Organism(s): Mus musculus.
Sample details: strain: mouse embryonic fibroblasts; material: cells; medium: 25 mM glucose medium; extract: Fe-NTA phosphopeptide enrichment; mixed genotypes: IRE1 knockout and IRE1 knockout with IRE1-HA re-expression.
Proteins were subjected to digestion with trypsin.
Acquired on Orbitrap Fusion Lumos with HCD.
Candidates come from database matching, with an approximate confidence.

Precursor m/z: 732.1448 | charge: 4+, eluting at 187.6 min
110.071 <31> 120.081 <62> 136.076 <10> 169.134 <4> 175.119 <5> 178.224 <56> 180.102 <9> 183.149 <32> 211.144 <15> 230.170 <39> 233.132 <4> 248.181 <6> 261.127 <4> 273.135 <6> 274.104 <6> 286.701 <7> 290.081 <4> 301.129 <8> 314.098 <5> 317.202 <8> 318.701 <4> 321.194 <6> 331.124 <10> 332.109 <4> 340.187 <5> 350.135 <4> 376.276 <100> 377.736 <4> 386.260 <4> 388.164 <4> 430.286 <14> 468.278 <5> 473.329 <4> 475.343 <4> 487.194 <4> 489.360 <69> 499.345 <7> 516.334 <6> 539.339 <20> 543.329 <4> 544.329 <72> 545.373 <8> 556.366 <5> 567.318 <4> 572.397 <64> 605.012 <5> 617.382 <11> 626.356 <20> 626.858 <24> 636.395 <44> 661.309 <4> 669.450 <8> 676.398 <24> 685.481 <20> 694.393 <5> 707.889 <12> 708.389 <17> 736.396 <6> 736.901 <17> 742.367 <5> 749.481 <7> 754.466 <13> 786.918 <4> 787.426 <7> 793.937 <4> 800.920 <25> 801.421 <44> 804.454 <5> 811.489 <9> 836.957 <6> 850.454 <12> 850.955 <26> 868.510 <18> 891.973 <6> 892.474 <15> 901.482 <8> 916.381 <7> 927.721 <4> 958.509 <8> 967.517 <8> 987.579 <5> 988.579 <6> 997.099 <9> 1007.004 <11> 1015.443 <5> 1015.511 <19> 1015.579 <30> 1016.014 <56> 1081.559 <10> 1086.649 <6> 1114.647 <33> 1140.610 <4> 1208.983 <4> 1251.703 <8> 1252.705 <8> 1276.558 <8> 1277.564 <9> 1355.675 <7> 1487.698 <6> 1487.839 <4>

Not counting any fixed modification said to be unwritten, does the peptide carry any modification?
Yes, list a TMT 6/10/11-plex tag on the N-terminus, oxidation on M20 and a TMT 6/10/11-plex tag on K22.

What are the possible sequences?
* (tmt)-SINPLGGFVHYGEVTNDFIM(ox)LK(tmt): 99%

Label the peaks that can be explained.
110.071 = immonium H; 120.081 = immonium F; 136.076 = immonium Y; 183.149 = internal-PL-CO; 211.144 = internal-PL; 230.170 = intact tag; 233.132 = internal-IM(ox)-CO; 261.127 = internal-IM(ox); 273.135 = internal-HY-CO; 286.701 = y3-CH4SO++; 301.129 = internal-HY; 317.202 = b1; 318.701 = y3++; 331.124 = internal-TND; 350.135 = internal-YGE; 376.276 = y1; 430.286 = b2; 487.194 = internal-HYGE; 489.360 = y2; 516.334 = a3; 544.329 = b3; 572.397 = y3-CH4SO; 626.356 = b10++; 626.858 = b10++ isotope; 636.395 = y3; 685.481 = y4-CH4SO; 707.889 = b11++; 708.389 = b11++ isotope; 736.396 = b12++; 749.481 = y4; 754.466 = b5; 800.920 = b13++; 801.421 = b13++ isotope; 811.489 = b6; 850.454 = b14++; 868.510 = b7; 891.973 = b15-H2O++; 987.579 = a8; 988.579 = a8 isotope; 1007.004 = b17-NH3++; 1015.511 = b17++; 1015.579 = b8; 1086.649 = a9; 1114.647 = b9; 1251.703 = b10; 1252.705 = b10 isotope

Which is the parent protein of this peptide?
Large ribosomal subunit protein uL3 (Rpl3, P27659), residues 313 to 334 (shared; other genes: 1).

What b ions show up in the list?
b1, b2, b3, b5, b6, b7, b8, b9, b10, b11, b12, b13, b14 and b17.

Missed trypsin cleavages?
No missed cleavages.